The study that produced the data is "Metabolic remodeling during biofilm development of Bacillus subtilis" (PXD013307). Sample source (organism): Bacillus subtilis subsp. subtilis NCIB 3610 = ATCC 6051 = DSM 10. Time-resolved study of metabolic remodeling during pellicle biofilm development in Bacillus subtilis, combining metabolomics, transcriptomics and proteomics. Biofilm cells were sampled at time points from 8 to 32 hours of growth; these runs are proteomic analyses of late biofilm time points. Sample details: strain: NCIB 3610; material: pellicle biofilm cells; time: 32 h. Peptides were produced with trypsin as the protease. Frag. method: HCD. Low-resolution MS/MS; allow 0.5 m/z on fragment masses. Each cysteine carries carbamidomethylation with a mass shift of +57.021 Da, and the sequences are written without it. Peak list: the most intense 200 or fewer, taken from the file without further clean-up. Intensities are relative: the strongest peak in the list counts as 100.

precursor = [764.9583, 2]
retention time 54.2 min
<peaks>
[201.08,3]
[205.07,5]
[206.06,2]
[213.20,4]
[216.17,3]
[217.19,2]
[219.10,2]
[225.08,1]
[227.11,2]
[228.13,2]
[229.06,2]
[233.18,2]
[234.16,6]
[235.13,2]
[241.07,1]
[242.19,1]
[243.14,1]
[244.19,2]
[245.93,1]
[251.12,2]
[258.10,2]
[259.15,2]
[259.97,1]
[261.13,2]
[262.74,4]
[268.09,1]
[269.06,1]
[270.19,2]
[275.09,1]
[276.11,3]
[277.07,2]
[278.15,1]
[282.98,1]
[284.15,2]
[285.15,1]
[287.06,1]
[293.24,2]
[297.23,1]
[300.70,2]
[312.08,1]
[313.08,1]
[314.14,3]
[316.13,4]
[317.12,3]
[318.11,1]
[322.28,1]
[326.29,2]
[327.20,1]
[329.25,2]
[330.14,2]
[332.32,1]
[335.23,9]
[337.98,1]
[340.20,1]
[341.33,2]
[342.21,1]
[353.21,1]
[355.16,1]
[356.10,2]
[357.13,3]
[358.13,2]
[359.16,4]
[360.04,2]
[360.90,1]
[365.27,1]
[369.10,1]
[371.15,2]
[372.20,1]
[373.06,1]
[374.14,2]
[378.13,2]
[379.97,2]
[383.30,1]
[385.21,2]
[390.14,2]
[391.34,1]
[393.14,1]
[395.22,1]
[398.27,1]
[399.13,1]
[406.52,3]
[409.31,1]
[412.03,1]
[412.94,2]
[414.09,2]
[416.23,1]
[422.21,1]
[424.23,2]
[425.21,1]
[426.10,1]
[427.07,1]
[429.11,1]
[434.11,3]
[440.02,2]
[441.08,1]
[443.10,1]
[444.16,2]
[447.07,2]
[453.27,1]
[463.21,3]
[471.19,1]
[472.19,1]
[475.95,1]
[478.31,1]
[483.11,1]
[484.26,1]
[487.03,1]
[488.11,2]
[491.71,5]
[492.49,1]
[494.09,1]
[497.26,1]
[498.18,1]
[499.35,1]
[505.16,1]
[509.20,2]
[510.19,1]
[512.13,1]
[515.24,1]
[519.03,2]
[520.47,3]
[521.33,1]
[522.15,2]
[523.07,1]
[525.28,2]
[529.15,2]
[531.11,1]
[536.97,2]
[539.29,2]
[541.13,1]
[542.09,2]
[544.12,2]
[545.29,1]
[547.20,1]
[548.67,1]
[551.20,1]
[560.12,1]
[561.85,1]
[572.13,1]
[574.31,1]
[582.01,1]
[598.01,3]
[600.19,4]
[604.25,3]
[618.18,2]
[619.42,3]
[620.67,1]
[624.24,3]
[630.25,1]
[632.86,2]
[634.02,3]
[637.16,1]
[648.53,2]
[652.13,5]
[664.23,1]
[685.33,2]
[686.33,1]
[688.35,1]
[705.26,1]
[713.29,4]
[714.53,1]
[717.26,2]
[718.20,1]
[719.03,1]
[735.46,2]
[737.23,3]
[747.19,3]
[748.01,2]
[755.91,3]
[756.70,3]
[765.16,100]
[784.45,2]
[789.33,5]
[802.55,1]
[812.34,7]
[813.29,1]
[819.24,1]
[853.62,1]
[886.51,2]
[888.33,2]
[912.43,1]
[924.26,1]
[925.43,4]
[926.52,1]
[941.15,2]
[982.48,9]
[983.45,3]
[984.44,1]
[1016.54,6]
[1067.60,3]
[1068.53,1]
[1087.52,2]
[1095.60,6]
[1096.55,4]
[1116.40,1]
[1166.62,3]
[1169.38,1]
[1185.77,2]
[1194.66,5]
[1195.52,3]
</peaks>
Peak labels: 234.16 is y2 +SK | 335.23 is y3 +T | 434.11 is y4 +V | 547.20 is y5 +L | 604.25 is y6 +G | 472.19 is b4 | 600.19 is b5 +Q | 713.29 is b6 +L | 812.34 is b7 +V | 925.43 is b8 +L | 982.48 is b9 +G | 1095.60 is b10 +L | 1194.66 is b11 +V | 216.17 is a2 | 444.16 is a4 | 685.33 is a6 | 755.91 is parent-18^2 | 813.29 is b7 isotope | 926.52 is b8 isotope | 983.45 is b9 isotope | 1096.55 is b10 isotope | 1195.52 is b11 isotope
Candidate sequences:
  RSDLQLVLGLVTSK, probability 0.99
PTMs: none | Bonds covered: 9 of 13 | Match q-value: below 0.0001 | From protein: Uncharacterized protein YxjG (yxjG, P42318) | Organism: Bacillus subtilis | Observed mass: 1527.902 Da | Residues whose order the peaks leave open: R1-L4, S13-K14